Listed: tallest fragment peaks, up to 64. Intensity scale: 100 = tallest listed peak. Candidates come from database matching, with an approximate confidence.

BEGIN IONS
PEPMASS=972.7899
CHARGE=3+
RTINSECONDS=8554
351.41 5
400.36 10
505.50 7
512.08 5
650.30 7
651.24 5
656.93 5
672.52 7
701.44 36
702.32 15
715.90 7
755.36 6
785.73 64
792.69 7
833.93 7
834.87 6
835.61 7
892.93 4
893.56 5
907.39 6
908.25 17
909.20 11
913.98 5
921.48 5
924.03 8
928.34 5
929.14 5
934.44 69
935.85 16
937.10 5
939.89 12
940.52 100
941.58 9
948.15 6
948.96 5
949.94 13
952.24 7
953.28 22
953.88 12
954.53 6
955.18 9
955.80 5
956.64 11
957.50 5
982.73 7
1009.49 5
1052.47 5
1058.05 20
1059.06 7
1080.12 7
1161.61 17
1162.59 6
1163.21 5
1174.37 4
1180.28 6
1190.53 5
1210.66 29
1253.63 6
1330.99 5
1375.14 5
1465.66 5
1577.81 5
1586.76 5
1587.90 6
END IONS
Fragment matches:
  672.52 y12++
  785.73 y14++ +PE
  934.44 y17++ +PTV
  1161.61 y20++ +C(cam)QS(ph)
  755.36 b4
  400.36 b2-H3PO4
  952.24 b6-H3PO4
  940.52 parent-H3PO4+++
Peptide matches:
1) (tmt)-TS(ph)PC(cam)QS(ph)PTVPEYSAPSLPIRPSR | 70%
2) (tmt)-T(ph)SPC(cam)QS(ph)PTVPEYSAPSLPIRPSR | 15%
3) other | 15%
Observed mass: 2915.348 Da

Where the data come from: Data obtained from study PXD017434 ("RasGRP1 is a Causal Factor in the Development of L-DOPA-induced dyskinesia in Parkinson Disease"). Sampled organism(s): Mus musculus. Experimental condition: material: striatum; treatment: L-DOPA; extract: phosphopeptide enrichment (Fe-NTA). Digestion protease: trypsin. The fragmentation method was CID, and the measurements were made on Orbitrap Fusion. Low-resolution MS/MS; allow 0.5 m/z on fragment masses.